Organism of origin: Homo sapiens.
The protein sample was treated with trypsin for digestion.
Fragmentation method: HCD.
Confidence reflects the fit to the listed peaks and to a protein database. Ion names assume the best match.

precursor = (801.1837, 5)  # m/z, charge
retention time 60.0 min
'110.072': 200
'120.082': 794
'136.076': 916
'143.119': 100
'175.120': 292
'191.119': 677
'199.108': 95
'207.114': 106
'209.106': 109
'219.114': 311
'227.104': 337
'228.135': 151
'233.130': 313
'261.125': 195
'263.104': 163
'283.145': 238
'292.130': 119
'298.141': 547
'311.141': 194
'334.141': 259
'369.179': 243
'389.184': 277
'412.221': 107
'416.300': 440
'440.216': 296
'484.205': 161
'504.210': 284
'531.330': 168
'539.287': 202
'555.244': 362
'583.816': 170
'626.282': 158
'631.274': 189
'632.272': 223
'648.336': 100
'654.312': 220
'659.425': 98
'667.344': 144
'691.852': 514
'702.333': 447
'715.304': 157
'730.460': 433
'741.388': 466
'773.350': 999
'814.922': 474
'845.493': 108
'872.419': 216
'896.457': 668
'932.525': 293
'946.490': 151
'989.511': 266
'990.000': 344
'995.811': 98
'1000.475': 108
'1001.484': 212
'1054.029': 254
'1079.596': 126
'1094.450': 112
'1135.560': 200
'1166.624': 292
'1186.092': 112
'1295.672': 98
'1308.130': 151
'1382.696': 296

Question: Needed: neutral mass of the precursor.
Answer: It is 4000.882 Da, since (m/z − 1.00728) × 5 gives that value.

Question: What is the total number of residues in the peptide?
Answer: Peptide length = 35 residues.

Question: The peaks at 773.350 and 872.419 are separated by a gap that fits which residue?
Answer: Gap: 99.069 | Match: valine (V) | Residue mass: 99.068

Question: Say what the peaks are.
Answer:
175.120	y1
416.300	y3
531.330	y4
659.425	y5
730.460	y6
845.493	y7
932.525	y8
1079.596	y9
1166.624	y10
583.816	y10^2
1295.672	y11
648.336	y11^2
1382.696	y12
691.852	y12^2
741.388	y13^2
814.922	y14^2
896.457	y15^2
989.511	y17^2
1054.029	y18^2
1135.560	y19^2
1186.092	y20^2
1001.484	y25^3
219.114	b2
334.141	b3
631.274	b6
773.350	b8
872.419	b9
1000.475	b10
191.119	a2
199.108	internal PE-CO
227.104	internal PE
228.135	internal VQ
233.130	internal PY-CO
261.125	internal PY
263.104	internal FD
283.145	internal YF-CO
292.130	internal YQ
298.141	internal PEA
311.141	internal YF
369.179	internal PEAA
389.184	internal QPY
440.216	internal PEAAA
504.210	internal PYQD
539.287	internal PEAAAV
632.272	internal PYQDQ
120.082	immonium F
136.076	immonium Y

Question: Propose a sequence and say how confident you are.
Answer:
  AFDPEAAAVQPYQDQTYQ(+0.98)SVYFVSESFSDAKDKLR (high, 99%)